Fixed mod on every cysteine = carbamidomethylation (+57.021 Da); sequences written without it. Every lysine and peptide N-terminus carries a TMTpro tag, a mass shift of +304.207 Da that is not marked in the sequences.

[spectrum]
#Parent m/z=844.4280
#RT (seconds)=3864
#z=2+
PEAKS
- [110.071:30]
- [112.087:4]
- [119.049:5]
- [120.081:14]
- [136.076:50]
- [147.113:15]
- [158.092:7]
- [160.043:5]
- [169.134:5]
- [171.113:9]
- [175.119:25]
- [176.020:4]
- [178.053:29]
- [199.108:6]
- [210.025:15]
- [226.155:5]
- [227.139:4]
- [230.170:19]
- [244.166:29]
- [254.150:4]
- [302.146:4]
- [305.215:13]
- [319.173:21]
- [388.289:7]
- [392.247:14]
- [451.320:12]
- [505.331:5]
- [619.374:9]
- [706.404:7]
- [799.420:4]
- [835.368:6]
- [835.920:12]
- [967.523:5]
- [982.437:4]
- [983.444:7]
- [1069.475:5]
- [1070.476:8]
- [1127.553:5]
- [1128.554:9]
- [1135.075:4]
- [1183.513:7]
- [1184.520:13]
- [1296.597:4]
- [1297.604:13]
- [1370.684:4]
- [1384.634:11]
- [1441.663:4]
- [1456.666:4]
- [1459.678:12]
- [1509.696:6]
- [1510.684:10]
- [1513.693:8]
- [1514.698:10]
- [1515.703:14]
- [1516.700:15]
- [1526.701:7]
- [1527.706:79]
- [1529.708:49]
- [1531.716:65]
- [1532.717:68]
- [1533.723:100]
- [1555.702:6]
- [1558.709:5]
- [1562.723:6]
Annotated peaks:
175.119: y1
319.173: y3
835.368: y8
982.437: y9
1069.475: y10
1183.513: y11
1296.597: y12
392.247: b1
505.331: b2
619.374: b3
706.404: b4
967.523: b7
1127.553: b8
158.092: y1-NH3
302.146: y3-NH3
835.920: precursor-NH3++
112.087: immonium R-NH3
120.081: immonium F
305.215: whole tag
Likeliest peptide: SLNSFGGCLEGSR 99%
Elemental formula: C64[13C]7H115N19[15N]2O24S | Theoretical neutral mass: 1686.8320 Da | Error: +5.6 ppm | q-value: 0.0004

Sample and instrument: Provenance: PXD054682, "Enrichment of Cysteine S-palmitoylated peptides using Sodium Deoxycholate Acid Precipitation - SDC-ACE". Species in the dataset: Acyrthosiphon pisum and Mus musculus. The sample: material: tissue membrane protein fraction (pooled TMT mix of six tissues); tmt channels: kidney, heart, brain, liver, brown adipose tissue, white adipose tissue (2 replicates each), tissue mixture; extract: SDC-ACE enriched de-palmitoylated peptides; method: TMTpro labelling, high pH RP fractionation, Orbitrap Exploris 480, HCD; fraction: high pH fraction 04. The digesting enzyme was trypsin. The fragmentation method was HCD.